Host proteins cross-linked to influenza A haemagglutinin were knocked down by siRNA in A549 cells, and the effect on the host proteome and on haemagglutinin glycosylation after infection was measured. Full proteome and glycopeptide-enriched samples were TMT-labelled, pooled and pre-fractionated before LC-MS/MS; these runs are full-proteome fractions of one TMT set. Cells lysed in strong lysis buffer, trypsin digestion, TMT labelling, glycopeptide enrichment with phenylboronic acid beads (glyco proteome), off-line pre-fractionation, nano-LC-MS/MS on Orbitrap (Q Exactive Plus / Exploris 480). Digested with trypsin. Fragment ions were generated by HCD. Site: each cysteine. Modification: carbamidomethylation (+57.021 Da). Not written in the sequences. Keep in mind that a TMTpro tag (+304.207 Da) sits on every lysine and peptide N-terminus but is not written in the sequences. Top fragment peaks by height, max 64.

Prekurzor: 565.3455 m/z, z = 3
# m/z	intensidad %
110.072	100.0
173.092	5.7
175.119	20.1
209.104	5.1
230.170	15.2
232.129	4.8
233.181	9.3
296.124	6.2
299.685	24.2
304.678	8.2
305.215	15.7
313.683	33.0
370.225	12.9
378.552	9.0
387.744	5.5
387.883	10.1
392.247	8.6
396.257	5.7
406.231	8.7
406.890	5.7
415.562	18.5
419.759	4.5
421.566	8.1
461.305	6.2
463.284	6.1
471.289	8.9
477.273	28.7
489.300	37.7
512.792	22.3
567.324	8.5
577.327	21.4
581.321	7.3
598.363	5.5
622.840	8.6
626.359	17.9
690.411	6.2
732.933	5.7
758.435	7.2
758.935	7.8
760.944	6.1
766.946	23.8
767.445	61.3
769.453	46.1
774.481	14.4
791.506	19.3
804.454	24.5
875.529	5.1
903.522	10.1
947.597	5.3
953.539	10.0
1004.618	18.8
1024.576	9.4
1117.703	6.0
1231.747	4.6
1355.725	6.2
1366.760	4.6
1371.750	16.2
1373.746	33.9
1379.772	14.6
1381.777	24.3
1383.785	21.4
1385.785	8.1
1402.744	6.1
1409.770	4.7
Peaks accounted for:
  175.119 y1
  791.506 y4
  396.257 y4(2+)
  947.597 y6
  1004.618 y7
  1117.703 y8
  1231.747 y9
  392.247 b1
  463.284 b2
  577.327 b3
  690.411 b4
  804.454 b6
  903.522 b7
  774.481 y4-NH3
  387.744 y4-NH3(2+)
  875.529 a7
  305.215 tag ion
Candidates:
- SANLGGVPSKR | high, 99%
Elemental formula: C61[13C]14H130N18[15N]4O21
Error: +0.9 ppm
Intensity explained: 21%
Cleavages seen: 8 of 10
Cleavage: one end was not made by the enzyme